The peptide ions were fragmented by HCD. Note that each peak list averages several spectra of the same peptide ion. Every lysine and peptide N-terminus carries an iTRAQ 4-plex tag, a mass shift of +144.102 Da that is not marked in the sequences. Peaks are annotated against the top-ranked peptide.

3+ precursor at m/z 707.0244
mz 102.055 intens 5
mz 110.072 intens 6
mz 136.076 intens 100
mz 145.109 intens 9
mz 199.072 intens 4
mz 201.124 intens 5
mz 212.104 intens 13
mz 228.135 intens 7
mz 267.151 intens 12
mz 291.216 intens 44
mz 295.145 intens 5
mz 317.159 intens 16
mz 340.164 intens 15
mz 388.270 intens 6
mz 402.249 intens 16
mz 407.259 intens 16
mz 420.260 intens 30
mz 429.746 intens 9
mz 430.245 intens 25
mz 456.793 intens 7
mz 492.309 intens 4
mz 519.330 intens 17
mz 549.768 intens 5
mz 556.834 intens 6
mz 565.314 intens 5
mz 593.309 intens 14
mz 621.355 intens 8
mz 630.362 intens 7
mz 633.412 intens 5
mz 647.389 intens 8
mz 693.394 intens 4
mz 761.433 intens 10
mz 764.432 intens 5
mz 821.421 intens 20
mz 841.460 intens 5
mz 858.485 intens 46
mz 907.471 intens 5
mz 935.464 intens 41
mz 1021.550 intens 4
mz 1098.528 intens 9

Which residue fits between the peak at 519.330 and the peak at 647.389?
The gap amounts to 128.059; the matching residue is glutamine (Q) at residue mass 128.059.

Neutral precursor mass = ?
2118.051 Da, where the mass equals 3 times (m/z − 1.00728).

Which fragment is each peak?
m/z 102.055: immonium E
m/z 136.076: immonium Y
m/z 145.109: whole tag
m/z 212.104: internal-PN
m/z 228.135: internal-IN
m/z 291.216: y1
m/z 317.159: b2
m/z 340.164: internal-PNQ
m/z 402.249: a3
m/z 420.260: y2
m/z 429.746: y6++
m/z 430.245: b3
m/z 519.330: y3
m/z 565.314: a4
m/z 593.309: b4
m/z 630.362: y4-NH3
m/z 647.389: y4
m/z 761.433: y5
m/z 821.421: b6
m/z 841.460: y6-NH3
m/z 858.485: y6
m/z 907.471: a7
m/z 935.464: b7
m/z 1021.550: y7
m/z 1098.528: b8

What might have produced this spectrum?
GDLYDINYYPNQVEK
Confidence in the match: confident, 99%

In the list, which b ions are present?
b2, b3, b4, b6, b7 and b8.

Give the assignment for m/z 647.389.
The m/z 647.389 peak is y4, meaning the last 4 residues (QVEK), charge 1+.

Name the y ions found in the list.
y1, y2, y3, y4, y5, y6 and y7.